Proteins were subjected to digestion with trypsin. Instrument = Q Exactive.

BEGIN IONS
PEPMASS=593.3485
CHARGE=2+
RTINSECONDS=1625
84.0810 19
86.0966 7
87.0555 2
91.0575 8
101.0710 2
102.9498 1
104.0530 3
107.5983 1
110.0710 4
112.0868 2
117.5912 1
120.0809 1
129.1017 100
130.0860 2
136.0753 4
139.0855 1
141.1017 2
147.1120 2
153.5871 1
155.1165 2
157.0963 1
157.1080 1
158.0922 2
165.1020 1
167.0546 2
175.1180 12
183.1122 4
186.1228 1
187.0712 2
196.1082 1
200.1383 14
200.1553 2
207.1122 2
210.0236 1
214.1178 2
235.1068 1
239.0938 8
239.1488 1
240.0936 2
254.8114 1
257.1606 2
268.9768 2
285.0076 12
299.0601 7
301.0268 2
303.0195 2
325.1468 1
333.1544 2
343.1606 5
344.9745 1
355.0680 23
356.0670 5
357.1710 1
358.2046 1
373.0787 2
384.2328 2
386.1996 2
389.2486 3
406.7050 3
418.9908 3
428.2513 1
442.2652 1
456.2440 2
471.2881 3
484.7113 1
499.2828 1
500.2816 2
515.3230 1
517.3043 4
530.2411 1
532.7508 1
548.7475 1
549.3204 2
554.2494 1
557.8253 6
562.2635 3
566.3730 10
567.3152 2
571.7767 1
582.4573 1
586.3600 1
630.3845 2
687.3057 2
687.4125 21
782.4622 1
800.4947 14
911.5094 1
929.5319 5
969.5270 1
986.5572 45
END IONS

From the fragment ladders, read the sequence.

Since the precursor at m/z 593.3485 has charge 2+, its neutral mass is 1184.682 Da.

y ladder as read from the C-terminus, with water plus a proton (19.018) as the base:
y1 175.1180: +156.1002 = R
y3 389.2486: +214.1306 = tentatively L/I + T, order unknown
y4 517.3043: +128.0557 = Q
y5 630.3845: +113.0802 = L/I
y6 687.4125: +57.0280 = G
y7 800.4947: +113.0822 = L/I
y8 929.5319: +129.0372 = E
y9 986.5572: +57.0253 = G
Step from the last y ion to MH+: 199.13 = tentatively A + K, order unknown

b series, read from the N-terminus, starting from a proton (1.007):
b2 200.1383: +199.1310 = tentatively A + K, order unknown
b3 257.1606: +57.0223 = G
b4 386.1996: +129.0390 = E
b5 499.2828: +113.0832 = L/I

Partial sequence: <gap 199.1310>GELGLQ<gap 214.1306>R. L stands for leucine or isoleucine, which have the same mass.

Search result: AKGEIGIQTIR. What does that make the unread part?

Gap 199.1310 -> AK (199.132)
Gap 214.1306 -> TI (214.132)
Calculated mass 1184.688 Da; observed 1184.682 Da.

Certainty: 99%
Assignments: 175.1180 is y1 | 389.2486 is y3 | 517.3043 is y4 | 630.3845 is y5 | 687.4125 is y6 | 800.4947 is y7 | 929.5319 is y8 | 986.5572 is y9 | 557.8253 is y10^2 | 200.1383 is b2 | 257.1606 is b3 | 386.1996 is b4 | 499.2828 is b5 | 157.1080 is y1-18 | 158.0922 is y1-17 | 500.2816 is y4-17 | 911.5094 is y8-18 | 969.5270 is y9-17 | 549.3204 is y10-17^2 | 183.1122 is b2-17 | 239.1488 is b3-18 | 358.2046 is a4 | 471.2881 is a5 | 428.2513 is int. KGEI | 84.0810 is imm(K-17) | 86.0966 is imm(L/I) | 101.0710 is imm(Q) | 112.0868 is imm(R-17)